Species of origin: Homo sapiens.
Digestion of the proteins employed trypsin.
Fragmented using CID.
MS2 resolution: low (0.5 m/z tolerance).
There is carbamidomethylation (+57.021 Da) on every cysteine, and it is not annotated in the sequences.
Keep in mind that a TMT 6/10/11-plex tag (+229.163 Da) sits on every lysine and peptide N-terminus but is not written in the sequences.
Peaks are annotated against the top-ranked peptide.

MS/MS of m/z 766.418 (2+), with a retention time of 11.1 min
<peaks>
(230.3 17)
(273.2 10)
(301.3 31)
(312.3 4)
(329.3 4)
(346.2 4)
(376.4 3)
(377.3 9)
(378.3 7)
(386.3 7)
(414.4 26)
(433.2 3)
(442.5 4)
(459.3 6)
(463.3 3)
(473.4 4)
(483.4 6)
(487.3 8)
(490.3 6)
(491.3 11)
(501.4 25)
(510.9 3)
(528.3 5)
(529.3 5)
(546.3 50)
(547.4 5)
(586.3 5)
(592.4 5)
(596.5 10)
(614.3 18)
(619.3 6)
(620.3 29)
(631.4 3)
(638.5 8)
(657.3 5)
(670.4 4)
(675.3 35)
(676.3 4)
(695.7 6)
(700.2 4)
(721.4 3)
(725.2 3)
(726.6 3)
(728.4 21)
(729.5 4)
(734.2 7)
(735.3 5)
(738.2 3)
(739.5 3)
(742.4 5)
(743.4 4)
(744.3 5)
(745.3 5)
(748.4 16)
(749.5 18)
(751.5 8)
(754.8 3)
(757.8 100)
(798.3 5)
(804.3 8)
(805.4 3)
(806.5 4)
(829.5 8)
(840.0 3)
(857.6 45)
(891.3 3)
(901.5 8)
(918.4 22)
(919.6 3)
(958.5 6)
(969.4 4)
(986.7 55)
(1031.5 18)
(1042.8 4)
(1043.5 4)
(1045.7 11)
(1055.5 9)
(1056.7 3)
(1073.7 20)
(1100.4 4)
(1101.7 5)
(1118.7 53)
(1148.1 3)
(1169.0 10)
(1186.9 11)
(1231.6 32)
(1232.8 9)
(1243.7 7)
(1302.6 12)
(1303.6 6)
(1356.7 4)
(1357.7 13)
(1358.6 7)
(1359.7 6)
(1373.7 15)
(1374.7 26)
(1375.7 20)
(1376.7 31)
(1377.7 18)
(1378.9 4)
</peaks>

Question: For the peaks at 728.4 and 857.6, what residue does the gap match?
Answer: The two peaks differ by 129.2; this matches glutamate (E), residue mass 129.0.

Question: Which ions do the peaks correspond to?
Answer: 346.2 = y3 +GNR, 459.3 = y4 +L, 546.3 = y5 +S, 675.3 = y6 +E, 804.3 = y7 +E, 918.4 = y8 +N, 1031.5 = y9 +L, 1118.7 = y10 +S, 1231.6 = y11 +L, 301.3 = b1 +A, 414.4 = b2 +L, 501.4 = b3 +S, 614.3 = b4 +L, 728.4 = b5 +N, 857.6 = b6 +E, 986.7 = b7 +E, 1073.7 = b8 +S, 1186.9 = b9 +L, 1243.7 = b10 +G, 1357.7 = b11 +N, 528.3 = y5-H2O, 529.3 = y5-NH3, 657.3 = y6-H2O, 483.4 = b3-H2O, 596.5 = b4-H2O, 969.4 = b7-NH3, 1055.5 = b8-H2O, 273.2 = a1, 386.3 = a2, 473.4 = a3, 757.8 = precursor-H2O 2+, 547.4 = y5 M+1, 676.3 = y6 M+1, 729.5 = b5 M+1, 805.4 = y7 M+1, 1232.8 = y11 M+1, 1358.6 = b11 M+1

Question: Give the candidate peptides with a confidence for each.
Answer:
* ALSLNEESLGNR | very high, 99%

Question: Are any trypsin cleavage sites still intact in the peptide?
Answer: Zero missed sites.

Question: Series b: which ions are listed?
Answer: b1, b2, b3, b4, b5, b6, b7, b8, b9, b10 and b11.